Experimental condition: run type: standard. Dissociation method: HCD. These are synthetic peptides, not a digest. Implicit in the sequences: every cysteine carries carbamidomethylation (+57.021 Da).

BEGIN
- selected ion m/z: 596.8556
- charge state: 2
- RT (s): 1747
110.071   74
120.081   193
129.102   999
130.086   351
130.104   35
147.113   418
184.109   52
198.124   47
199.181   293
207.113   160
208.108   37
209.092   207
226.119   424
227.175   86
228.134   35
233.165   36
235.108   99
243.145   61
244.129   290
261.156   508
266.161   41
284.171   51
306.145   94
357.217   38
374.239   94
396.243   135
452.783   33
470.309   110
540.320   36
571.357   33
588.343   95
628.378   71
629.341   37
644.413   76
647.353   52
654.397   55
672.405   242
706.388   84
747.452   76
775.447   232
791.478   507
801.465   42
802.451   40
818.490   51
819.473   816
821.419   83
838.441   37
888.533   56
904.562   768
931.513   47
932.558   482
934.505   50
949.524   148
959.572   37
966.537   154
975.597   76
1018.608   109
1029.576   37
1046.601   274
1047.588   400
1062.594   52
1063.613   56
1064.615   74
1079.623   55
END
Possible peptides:
1. LLSRTTFLNK | 0.99
PTMs: none
Formula: C54H93N15O15
Calculated mass: 1191.6976 Da
Error: -0.8 ppm
Backbone bonds with an ion: 8 of 9
Neutral mass: 1191.697 Da
Order not fixed by the main ion series: S3-R4
Fragment ions:
| m/z | ion |
|---|---|
| 120.081 | imm F |
| 129.102 | y1-H2O |
| 130.086 | y1-NH3 |
| 147.113 | y1 |
| 199.181 | a2 |
| 227.175 | b2 |
| 228.134 | int(LN) |
| 243.145 | y2-H2O |
| 244.129 | y2-NH3 |
| 261.156 | y2 |
| 357.217 | y3-NH3 |
| 374.239 | y3 |
| 470.309 | b4 |
| 540.320 | y9²⁺ |
| 571.357 | b5 |
| 588.343 | parent-NH3²⁺ |
| 644.413 | a6 |
| 654.397 | b6-H2O |
| 672.405 | b6 |
| 791.478 | a7 |
| 801.465 | b7-H2O |
| 802.451 | b7-NH3 |
| 819.473 | b7 |
| 904.562 | a8 |
| 932.558 | b8 |
| 966.537 | y8 |
| 1018.608 | a9 |
| 1029.576 | b9-NH3 |
| 1046.601 | b9 |
| 1062.594 | y9-NH3 |
| 1079.623 | y9 |
Likely co-fragmented peptide: SFALKSYLHK/2 at m/z 597.34, with b2 235.108, y2 284.171, b3 306.145, y5 647.353, y6 775.447, y7 888.533, y8 959.572